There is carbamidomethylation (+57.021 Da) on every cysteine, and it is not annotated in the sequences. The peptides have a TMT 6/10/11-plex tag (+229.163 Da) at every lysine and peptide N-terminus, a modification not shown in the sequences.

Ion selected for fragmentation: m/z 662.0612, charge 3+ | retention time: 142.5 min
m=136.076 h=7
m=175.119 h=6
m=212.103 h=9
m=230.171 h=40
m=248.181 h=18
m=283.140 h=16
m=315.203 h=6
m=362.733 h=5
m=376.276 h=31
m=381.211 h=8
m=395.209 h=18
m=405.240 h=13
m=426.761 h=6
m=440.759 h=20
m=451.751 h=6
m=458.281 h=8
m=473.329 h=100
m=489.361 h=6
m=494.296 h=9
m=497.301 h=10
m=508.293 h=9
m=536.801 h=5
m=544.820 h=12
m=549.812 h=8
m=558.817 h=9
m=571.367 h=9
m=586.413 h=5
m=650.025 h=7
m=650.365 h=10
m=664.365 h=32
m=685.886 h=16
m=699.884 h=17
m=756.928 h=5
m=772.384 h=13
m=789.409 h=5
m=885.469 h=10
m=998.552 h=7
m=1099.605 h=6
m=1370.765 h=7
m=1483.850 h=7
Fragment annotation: 376.276: y1 +K; 473.329: y2 +P; 586.413: y3 +I; 497.301: b2 +Q(-17.03)R; 789.409: b4 +YE; 395.209: b4(2+); 451.751: b5(2+) +I; 508.293: b6(2+) +L; 558.817: b7(2+) +T; 664.365: b9(2+) +PN; 699.884: b10(2+) +A; 772.384: b4-NH3; 885.469: b5-NH3; 998.552: b6-NH3; 1099.605: b7-NH3; 549.812: b7-H2O(2+); 212.103: internal PN; 283.140: internal PNA; 136.076: imm Y; 230.171: cleaved tag
Peptide: Q(-17.03)RYEILTPNAIPK
Match probability: 0.70
Close rivals: none close
Precursor neutral mass: 1983.162 Da

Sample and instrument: The analysed material came from Homo sapiens. Sample details: material: lung tissue; clinical group: never-smoker lung adenocarcinoma without EGFR or ALK alteration; extract: tryptic peptides, high-pH reversed-phase fraction, global proteome; fraction: 18. Peptides were generated by digestion with trypsin. Instrument used: Q Exactive. Fragmentation used: HCD.